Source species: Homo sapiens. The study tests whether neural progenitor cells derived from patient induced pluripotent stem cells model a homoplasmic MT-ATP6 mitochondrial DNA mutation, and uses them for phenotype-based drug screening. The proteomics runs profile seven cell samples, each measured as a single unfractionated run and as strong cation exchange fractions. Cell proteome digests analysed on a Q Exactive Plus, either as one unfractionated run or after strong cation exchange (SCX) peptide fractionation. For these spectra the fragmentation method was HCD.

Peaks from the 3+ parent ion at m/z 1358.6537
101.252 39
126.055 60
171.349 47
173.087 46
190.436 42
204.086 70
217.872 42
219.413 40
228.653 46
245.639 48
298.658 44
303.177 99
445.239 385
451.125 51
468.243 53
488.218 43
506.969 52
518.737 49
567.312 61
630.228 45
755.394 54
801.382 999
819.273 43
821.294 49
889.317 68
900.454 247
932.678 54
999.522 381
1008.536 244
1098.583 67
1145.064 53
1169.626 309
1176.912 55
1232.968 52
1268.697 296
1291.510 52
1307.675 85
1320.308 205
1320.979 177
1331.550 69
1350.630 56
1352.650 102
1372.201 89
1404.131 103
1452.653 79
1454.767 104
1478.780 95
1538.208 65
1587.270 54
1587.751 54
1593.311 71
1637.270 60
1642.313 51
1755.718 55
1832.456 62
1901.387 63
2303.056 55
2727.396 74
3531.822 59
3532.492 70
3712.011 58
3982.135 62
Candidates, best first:
1. DGEDQTQDTELVETRPAGDGTFQ(deam)KWVAVVVPSGQEQR | 55%
2. DGEDQTQDTELVETRPAGDGTFQKWVAVVVPSGQEQR selected as M+1 | 35%
Observed mass: 4072.939 Da
Marked peaks under the best match:
| m/z | ion |
|---|---|
| 303.177 | y2 |
| 801.382 | y7 |
| 889.317 | b8 |
| 900.454 | y8 |
| 999.522 | y9 |
| 1098.583 | y10 |
| 1169.626 | y11 |
| 1268.697 | y12 |
| 1307.675 | y24^2 |
| 1320.308 | y36^3 |
| 1331.550 | b12 |
| 1352.650 | prec-H2O^3 |
| 1372.201 | y25^2 |
| 1454.767 | y13 |
| 1538.208 | b28^2 |
| 1587.751 | b29^2 |
| 1593.311 | y29^2 |
| 1637.270 | b30^2 |
| 1642.313 | y30-NH3^2 |